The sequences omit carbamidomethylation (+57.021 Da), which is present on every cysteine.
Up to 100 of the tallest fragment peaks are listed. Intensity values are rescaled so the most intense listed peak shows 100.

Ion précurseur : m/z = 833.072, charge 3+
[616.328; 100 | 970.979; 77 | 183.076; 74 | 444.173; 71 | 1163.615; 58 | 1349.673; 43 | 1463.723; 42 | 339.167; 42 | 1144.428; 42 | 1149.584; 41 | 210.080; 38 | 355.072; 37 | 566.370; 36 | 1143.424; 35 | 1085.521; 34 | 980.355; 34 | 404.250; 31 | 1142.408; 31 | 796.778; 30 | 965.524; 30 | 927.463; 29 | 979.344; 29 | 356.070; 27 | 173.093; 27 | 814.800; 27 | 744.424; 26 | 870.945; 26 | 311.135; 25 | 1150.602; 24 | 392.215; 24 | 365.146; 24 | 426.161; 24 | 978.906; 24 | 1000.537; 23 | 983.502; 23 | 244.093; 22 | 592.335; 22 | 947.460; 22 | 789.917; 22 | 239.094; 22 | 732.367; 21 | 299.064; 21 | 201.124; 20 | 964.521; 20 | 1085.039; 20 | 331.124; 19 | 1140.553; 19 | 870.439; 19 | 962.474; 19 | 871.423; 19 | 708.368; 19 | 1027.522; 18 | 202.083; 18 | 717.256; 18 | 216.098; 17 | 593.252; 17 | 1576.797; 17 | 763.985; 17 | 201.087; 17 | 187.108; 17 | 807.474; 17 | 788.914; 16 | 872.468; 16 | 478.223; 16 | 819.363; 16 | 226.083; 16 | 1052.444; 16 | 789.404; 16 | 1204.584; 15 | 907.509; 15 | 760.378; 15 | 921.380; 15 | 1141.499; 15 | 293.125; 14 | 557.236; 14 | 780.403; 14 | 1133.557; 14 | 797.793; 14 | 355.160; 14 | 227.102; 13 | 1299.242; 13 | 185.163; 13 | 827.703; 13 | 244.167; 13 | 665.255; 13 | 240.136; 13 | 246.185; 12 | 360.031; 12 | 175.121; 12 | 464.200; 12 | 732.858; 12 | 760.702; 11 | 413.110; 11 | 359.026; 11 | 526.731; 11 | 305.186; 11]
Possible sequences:
  [+42.0106]-ASQDISNYLNWYQQKPDGTVK, probability 80%
  other, probability 20%
Peak annotations: 616.328 [y6]; 970.979 [y16^2]; 183.076 [b2-H2O]; 444.173 [b4]; 1163.615 [y10]; 1349.673 [y11]; 1463.723 [y12]; 404.250 [y4]; 927.463 [y15^2]; 173.093 [a2]; 744.424 [y7]; 870.945 [y14^2+i]; 311.135 [b3-H2O]; 365.146 [internal SNY]; 426.161 [b4-H2O]; 1000.537 [y9]; 983.502 [y9-NH3]; 732.367 [y12^2]; 1085.039 [y18^2]; 331.124 [internal SQD]; 1140.553 [y19-NH3^2]; 870.439 [y14^2]; 962.474 [y16-NH3^2]; 1027.522 [y17^2]; 1576.797 [y13]; 201.087 [b2]; 788.914 [y13^2]; 872.468 [y8]; 921.380 [b8]; 780.403 [y13-NH3^2]; 246.185 [y2]

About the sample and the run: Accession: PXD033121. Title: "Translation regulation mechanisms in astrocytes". The sample material stems from Mus musculus. The proteins had been digested by trypsin. The fragmentation method was HCD, and the measurements were made on Q Exactive HF.